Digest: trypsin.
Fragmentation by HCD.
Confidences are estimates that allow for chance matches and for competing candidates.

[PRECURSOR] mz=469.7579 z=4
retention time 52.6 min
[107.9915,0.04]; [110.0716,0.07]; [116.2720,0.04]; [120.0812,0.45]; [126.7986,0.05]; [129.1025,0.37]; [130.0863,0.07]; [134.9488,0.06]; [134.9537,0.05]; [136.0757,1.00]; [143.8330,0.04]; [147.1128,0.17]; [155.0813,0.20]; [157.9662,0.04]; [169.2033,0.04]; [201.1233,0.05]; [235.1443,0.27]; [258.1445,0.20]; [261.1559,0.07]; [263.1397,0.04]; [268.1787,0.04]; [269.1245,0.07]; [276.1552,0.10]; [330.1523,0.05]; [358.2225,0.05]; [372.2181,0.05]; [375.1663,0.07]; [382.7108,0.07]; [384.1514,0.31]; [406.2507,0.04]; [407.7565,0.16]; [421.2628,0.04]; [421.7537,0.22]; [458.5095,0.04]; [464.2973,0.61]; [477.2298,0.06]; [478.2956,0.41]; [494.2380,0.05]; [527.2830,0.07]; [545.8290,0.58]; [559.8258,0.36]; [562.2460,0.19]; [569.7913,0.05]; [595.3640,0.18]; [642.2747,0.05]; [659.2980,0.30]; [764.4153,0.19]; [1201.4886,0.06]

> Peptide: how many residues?
A total of 16 residues.

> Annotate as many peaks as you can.
147.1128 -> y1, 276.1552 -> y2, 562.2460 -> y5, 659.2980 -> y6, 330.1523 -> y6++, 263.1397 -> b2, 372.2181 -> b6++, 421.7537 -> b7++, 478.2956 -> b8++, 559.8258 -> b9++, 129.1025 -> y1-H2O, 130.0863 -> y1-NH3, 258.1445 -> y2-H2O, 642.2747 -> y6-NH3, 235.1443 -> a2, 155.0813 -> int. PG, 269.1245 -> int. PGN, 384.1514 -> int. PGND, 136.0757 -> imm Y

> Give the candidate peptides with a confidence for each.
YVPRRAVLYVPGNDEK (prob. 0.99)